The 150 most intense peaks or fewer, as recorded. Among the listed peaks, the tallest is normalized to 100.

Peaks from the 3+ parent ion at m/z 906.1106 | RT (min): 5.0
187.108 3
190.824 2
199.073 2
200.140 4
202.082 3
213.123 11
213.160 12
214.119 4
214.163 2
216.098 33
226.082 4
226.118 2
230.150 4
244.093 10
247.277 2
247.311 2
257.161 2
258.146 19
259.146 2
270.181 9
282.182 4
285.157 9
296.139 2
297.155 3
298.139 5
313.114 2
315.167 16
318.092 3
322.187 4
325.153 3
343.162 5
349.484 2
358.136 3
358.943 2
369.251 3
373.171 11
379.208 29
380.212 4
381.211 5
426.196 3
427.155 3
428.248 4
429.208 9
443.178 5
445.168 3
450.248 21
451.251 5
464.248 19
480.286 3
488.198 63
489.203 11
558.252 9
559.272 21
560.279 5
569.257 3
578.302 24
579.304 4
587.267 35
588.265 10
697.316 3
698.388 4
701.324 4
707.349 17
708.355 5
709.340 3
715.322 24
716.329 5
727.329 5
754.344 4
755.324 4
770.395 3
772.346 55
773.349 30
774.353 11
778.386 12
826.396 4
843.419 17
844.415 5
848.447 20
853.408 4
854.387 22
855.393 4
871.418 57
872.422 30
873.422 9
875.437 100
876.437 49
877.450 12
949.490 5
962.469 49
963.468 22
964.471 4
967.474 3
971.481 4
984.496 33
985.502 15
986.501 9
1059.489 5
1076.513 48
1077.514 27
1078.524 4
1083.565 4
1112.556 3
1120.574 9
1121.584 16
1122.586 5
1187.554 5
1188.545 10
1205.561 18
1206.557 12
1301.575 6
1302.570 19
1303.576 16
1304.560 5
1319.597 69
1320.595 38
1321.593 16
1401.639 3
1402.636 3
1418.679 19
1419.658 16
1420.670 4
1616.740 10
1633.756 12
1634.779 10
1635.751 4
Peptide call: [Carbamidomethyl]-LSDDVQGVLVSQVNENSPAEQAGFR (medium)
Precursor neutral mass: 2715.310 Da
Peak annotations: 322.187 is y2, 379.208 is y3, 450.248 is y4, 578.302 is y5, 707.349 is y6, 778.386 is y7, 875.437 is y8, 962.469 is y9, 1076.513 is y10, 1205.561 is y11, 1319.597 is y12, 1418.679 is y13, 1633.756 is y15, 258.146 is b2, 373.171 is b3, 488.198 is b4, 587.267 is b5, 715.322 is b6, 772.346 is b7, 871.418 is b8, 984.496 is b9, 1083.565 is b10, 1059.489 is y10-NH3, 1187.554 is y11-H2O, 1188.545 is y11-NH3, 1301.575 is y12-H2O, 1302.570 is y12-NH3, 1401.639 is y13-NH3, 701.324 is y13-NH3++, 1616.740 is y15-NH3, 569.257 is b5-H2O, 697.316 is b6-H2O, 754.344 is b7-H2O, 755.324 is b7-NH3, 853.408 is b8-H2O, 854.387 is b8-NH3, 967.474 is b9-NH3, 230.150 is a2, 559.272 is a5, 843.419 is a8, 187.108 is int(VS), 202.082 is int(NS), 213.160 is int(VL), 214.119 is int(VN), 216.098 is int(SQ), 226.082 is int(NE-H2O), 244.093 is int(NE), 270.181 is int(GVL), 285.157 is int(VQG), 297.155 is int(VSQ-H2O), 298.139 is int(PAE), 315.167 is int(VSQ), 318.092 is int(SDD), 343.162 is int(DVQ), 358.136 is int(NEN), 369.251 is int(GVLV), 426.196 is int(PAEQ), 428.248 is int(LVSQ), 429.208 is int(SQVN), 445.168 is int(NENS), 214.163 is int(VL) isotope, 259.146 is b2 isotope, 380.212 is y3 isotope, 451.251 is y4 isotope, 489.203 is b4 isotope, 560.279 is a5 isotope, 579.304 is y5 isotope, 588.265 is b5 isotope, 708.355 is y6 isotope, 716.329 is b6 isotope, 773.349 is b7 isotope, 774.353 is b7 2nd isotope, 844.415 is a8 isotope, 855.393 is b8-NH3 isotope, 872.422 is b8 isotope, 873.422 is b8 2nd isotope, 876.437 is y8 isotope, 877.450 is y8 2nd isotope, 963.468 is y9 isotope, 964.471 is y9 2nd isotope, 985.502 is b9 isotope, 986.501 is b9 2nd isotope, 1077.514 is y10 isotope, 1078.524 is y10 2nd isotope, 1206.557 is y11 isotope, 1303.576 is y12-NH3 isotope, 1304.560 is y12-NH3 2nd isotope, 1320.595 is y12 isotope, 1321.593 is y12 2nd isotope, 1402.636 is y13-NH3 isotope, 1634.779 is y15 isotope

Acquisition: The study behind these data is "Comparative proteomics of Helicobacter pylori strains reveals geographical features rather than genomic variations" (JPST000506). Sample conditions: organism: Helicobacter pylori. The digest was prepared with trypsin.